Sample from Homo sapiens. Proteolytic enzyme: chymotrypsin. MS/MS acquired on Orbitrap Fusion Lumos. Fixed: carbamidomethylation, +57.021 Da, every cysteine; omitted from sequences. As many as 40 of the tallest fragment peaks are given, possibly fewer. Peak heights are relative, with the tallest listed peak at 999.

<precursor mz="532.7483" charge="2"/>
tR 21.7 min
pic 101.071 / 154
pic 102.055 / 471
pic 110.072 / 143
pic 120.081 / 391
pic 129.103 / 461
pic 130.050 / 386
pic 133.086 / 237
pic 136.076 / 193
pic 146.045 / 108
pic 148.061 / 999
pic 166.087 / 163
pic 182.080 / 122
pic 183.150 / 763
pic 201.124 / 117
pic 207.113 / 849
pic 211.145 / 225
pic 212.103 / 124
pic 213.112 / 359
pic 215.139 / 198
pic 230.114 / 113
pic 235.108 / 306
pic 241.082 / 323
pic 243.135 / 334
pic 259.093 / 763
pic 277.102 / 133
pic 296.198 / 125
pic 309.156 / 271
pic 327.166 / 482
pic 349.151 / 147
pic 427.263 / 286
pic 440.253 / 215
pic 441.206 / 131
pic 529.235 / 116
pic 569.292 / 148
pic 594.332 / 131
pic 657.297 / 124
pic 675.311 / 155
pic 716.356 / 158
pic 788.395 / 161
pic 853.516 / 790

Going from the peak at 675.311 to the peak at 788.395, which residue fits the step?
Gap: 113.084 | Match: leucine or isoleucine (L/I) | Residue mass: 113.084

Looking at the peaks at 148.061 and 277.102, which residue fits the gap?
A gap of 129.041 fits glutamate (E), residue mass 129.043.

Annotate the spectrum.
* 148.061 = y1 +E
* 277.102 = y2 +E
* 235.108 = b2 +SF
* 349.151 = b3 +N
* 675.311 = b6 +PTQ
* 788.395 = b7 +L
* 130.050 = y1-H2O
* 259.093 = y2-H2O
* 657.297 = b6-H2O
* 207.113 = a2
* 309.156 = internal PTQ-H2O
* 327.166 = internal PTQ
* 440.253 = internal PTQL
* 569.292 = internal PTQLE
* 101.071 = imm(Q)
* 102.055 = imm(E)
* 120.081 = imm(F)

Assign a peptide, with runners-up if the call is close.
SFNPTQLEE 99%

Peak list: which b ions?
b2, b3, b6 and b7.